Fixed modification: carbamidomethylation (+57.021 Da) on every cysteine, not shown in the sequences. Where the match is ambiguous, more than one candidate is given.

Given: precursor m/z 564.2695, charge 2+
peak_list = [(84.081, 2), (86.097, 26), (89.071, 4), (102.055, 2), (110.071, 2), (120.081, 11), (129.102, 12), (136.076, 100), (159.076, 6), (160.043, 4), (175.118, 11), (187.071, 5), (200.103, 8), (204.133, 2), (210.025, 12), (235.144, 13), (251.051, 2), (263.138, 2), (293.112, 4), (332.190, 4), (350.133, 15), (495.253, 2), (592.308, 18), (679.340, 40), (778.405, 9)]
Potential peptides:
#1 ADYVSPYQGK 99%
PTMs: none
Formula: C51H74N12O17
Monoisotopic mass: 1126.5295 Da
Precursor mass error: -4.5 ppm
Share of listed intensity explained: 73%
From protein: ATP-dependent RNA helicase RhlE (rhlE, Q88D48)
Protein positions: 492-501
Taxon: Pseudomonas putida
Residues the ladder does not order: A1-D2, G9-K10
Marked peaks: immonium K-NH3 = 84.081; y1-H2O = 129.102; immonium Y = 136.076; a2 = 159.076; b2 = 187.071; y2 = 204.133; int. YV-CO = 235.144; int. YV = 263.138; y3 = 332.190; b3 = 350.133; y4 = 495.253; y5 = 592.308; y6 = 679.340; y7 = 778.405

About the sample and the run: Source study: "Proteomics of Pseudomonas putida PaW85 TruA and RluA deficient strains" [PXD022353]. Biological source: Pseudomonas putida KT2440. The sample: strain: PaW85 (KT2440 isogenic); material: whole cells; genotype: truA deletion; medium: M9 glucose + casamino acids; time: mid-log phase. Protein cleavage by trypsin. Run on LTQ Orbitrap XL.